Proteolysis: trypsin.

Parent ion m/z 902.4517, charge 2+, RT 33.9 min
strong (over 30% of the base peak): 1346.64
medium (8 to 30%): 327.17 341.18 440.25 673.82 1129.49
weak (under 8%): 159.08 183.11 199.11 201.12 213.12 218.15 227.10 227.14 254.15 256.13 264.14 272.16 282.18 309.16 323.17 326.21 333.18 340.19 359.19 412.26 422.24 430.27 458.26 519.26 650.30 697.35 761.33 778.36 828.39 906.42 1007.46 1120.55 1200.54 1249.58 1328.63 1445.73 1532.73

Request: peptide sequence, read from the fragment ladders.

Precursor m/z 902.4517 at 2+ works out to 1802.889 Da neutral mass.

Reading from the C-terminal end, the y series starts at water plus a proton (19.018):
y2 218.15: +199.13 = a gap consistent with A + K
y3 333.18: +115.03 = D
y4 519.26: +186.08 = W
y5 650.30: +131.04 = M
y6 778.36: +128.06 = Q
y7 906.42: +128.06 = Q
y8 1007.46: +101.04 = T
y9 1120.55: +113.09 = L/I
y10 1249.58: +129.03 = E
y11 1346.64: +97.06 = P
y? 1532.73: +186.09 = a gap consistent with W, or S + V
Remainder from the last y ion to MH+: 271.17 = residues left unassigned

With a proton (1.007) as the starting point, the b ladder from the N-terminus reads:
b2 159.08: +158.07 = a gap consistent with A + S, or G + T
b3 272.16: +113.08 = L/I
b4 359.19: +87.03 = S
b5 458.26: +99.07 = V

These singly charged ions give only part of the sequence: <gap 158.07>LSVPELTQQMWD<gap 199.13>. Each L may be isoleucine.

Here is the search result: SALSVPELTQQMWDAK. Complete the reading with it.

SA weighs 158.069, for the gap of 158.07.
AK weighs 199.132, for the gap of 199.13.
Total: 1802.887 Da calculated, 1802.889 Da from the precursor.

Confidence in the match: 99%
Annotation: y(2) (218.15); y(3) (333.18); y(4) (519.26); y(5) (650.30); y(6) (778.36); y(7) (906.42); y(8) (1007.46); y(9) (1120.55); y(10) (1249.58); y(11) (1346.64); y(11)(2+) (673.82); y(13) (1532.73); b(2) (159.08); b(3) (272.16); b(4) (359.19); b(5) (458.26); y(2)-NH3 (201.12); y(6)-NH3 (761.33); y(11)-H2O (1328.63); b(3)-H2O (254.15); b(4)-H2O (341.18); b(5)-H2O (440.25); a(5) (430.27); int(PE-CO) (199.11); int(PE) (227.10); int(PEL) (340.19); int(PELTQQ) (697.35)